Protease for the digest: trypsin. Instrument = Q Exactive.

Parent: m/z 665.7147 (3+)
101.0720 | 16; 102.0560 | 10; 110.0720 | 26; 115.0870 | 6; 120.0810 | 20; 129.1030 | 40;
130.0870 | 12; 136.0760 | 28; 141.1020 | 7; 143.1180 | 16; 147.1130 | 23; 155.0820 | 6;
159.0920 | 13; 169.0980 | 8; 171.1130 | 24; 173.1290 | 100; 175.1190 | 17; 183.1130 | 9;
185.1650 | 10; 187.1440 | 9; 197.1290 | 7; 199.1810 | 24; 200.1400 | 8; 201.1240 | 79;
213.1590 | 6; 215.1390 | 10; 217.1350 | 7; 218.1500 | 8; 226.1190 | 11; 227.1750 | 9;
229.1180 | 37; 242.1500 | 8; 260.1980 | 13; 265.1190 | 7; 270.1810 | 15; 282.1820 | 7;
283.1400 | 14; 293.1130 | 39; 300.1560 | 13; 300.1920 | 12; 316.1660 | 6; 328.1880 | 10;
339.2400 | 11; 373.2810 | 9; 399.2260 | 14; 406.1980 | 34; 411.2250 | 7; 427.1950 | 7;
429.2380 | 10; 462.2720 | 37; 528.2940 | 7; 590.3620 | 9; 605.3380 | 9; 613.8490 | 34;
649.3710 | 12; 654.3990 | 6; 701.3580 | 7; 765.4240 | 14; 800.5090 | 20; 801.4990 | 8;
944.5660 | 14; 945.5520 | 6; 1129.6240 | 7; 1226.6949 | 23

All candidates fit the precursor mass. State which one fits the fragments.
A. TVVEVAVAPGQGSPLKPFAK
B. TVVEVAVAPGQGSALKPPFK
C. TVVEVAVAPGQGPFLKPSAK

A
Matched b and y fragment ions: 15 for A, 11 for B and 11 for C.

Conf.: 0.99
What each peak is: 173.1290 is a2 | 201.1240 is b2 | 129.1030 is y1-H2O | 229.1180 is int. VE | 462.2720 is y4 | 613.8490 is y12++ | 171.1130 is int. VA | 1226.6949 is y12 | 147.1130 is y1 | 800.5090 is y7 | 120.0810 is immonium F | 101.0720 is immonium Q | 143.1180 is int. VA-CO | 270.1810 is int. VAV | 944.5660 is y9 | 399.2260 is int. VEVA | 283.1400 is int. PGQ | 300.1560 is int. EVA | 649.3710 is y13++ | 130.0870 is y1-NH3 | 300.1920 is b3 | 339.2400 is int. PLK | 226.1190 is int. APG | 429.2380 is b4 | 328.1880 is int. VVE | 102.0560 is immonium E | 590.3620 is y5 | 183.1130 is y3++ | 605.3380 is y12-NH3++ | 218.1500 is y2 | 200.1400 is y2-H2O | 169.0980 is int. AP | 242.1500 is int. AVA | 427.1950 is int. PGQGS | 282.1820 is b3-H2O | 141.1020 is int. AP-CO | 411.2250 is b4-H2O | 1129.6240 is y11 | 528.2940 is b5 | 316.1660 is int. PFA | 155.0820 is int. PG | 654.3990 is int. PLKPFA